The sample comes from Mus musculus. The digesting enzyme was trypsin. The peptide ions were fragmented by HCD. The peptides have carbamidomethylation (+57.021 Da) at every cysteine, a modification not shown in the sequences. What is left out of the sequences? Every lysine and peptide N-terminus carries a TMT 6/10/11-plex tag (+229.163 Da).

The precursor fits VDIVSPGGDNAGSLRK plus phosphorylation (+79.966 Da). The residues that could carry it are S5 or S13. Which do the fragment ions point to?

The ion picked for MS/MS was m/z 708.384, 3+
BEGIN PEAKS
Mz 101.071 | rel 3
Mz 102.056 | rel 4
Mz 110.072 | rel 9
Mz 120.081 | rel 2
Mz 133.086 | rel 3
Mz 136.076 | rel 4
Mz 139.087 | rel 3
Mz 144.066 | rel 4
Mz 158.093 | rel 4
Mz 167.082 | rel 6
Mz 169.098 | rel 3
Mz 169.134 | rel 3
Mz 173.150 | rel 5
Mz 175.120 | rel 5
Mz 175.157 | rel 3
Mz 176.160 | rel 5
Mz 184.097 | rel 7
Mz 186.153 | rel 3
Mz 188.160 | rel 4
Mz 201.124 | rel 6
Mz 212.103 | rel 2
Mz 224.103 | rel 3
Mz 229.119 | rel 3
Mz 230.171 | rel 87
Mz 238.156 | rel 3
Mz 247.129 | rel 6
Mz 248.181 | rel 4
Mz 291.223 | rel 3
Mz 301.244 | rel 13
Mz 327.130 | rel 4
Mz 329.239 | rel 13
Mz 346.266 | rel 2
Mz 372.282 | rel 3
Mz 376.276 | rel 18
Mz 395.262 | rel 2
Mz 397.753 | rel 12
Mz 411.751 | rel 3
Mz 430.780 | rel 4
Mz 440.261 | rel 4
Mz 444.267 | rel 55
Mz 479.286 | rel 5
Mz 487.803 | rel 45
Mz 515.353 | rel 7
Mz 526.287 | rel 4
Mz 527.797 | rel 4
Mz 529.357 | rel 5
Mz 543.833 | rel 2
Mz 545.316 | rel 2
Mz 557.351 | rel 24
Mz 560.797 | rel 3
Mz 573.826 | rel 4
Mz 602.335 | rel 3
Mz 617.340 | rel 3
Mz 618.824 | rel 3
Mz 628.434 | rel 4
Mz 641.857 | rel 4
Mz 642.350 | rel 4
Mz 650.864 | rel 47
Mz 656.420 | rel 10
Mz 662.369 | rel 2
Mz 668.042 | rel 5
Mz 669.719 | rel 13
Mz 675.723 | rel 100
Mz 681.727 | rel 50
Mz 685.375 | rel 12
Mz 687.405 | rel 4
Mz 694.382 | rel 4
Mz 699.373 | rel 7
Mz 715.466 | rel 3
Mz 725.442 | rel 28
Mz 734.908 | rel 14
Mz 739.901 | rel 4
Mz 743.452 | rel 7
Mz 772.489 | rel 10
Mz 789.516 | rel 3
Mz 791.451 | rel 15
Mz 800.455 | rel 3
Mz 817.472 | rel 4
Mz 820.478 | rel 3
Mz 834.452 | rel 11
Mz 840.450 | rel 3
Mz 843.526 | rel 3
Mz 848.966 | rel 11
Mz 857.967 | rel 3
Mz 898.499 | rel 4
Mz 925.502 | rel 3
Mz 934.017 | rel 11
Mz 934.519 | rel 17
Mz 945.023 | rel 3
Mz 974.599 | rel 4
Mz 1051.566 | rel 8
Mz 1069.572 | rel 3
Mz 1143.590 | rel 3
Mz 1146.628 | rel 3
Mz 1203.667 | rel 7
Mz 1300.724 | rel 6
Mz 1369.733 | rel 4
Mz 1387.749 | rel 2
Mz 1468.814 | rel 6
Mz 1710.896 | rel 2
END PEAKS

Putting the modification on S5 matches y7++ at 487.803, y11++ at 650.864 and y10 at 1203.667; putting it on S13 does not. site: S5 | peptide: VDIVS(+79.97)PGGDNAGSLRK.

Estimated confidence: 99%
Fragment ions:
int SL: 201.12
int PGG: 212.10
int DI: 229.12
cleaved tag: 230.17
a1: 301.24
int PGGD: 327.13
b1: 329.24
y1: 376.28
y5++: 395.26
y6++: 430.78
b2: 444.27
y7-NH3++: 479.29
y7++: 487.80
y2-NH3: 515.35
a3: 529.36
y8++: 545.32
b3: 557.35
y9++: 573.83
y10++: 602.34
y3-NH3: 628.43
y11-H2O++: 641.86
y11-NH3++: 642.35
y11++: 650.86
b4: 656.42
p-H3PO4+++: 675.72
y12-H3PO4++: 685.38
y4-NH3: 715.47
b5-H3PO4: 725.44
y13-H3PO4++: 734.91
y5-NH3: 772.49
y5: 789.52
y14-H3PO4++: 791.45
y6-NH3: 843.53
y15-H3PO4++: 848.97
y7: 974.60
b9-H3PO4: 1051.57
y10: 1203.67
y11: 1300.72
y12-H3PO4: 1369.73
y13-H3PO4: 1468.81